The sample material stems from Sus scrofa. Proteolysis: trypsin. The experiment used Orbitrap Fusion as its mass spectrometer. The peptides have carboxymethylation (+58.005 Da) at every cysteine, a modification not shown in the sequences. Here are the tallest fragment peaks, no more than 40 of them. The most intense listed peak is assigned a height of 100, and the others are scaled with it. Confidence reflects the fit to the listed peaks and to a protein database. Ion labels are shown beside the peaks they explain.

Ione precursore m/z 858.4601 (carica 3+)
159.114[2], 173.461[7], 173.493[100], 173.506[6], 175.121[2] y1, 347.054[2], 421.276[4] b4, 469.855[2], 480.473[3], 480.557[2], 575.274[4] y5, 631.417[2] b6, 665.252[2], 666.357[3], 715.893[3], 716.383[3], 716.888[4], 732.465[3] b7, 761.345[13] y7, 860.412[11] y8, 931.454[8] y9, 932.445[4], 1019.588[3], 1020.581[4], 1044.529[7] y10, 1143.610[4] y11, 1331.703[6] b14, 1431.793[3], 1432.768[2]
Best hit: LPPLPITPGMEGAGVVIAVGEGVEDR (prob. 0.90)
PTMs: none
Chemical formula: C114H189N29O36S
Monoisotopic mass: 2572.3571 Da
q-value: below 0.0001
Neutral mass: 2572.358 Da
Residues whose order the peaks leave open: L1-L4, P5-I6, P8-G14, G20-E21, G22-D25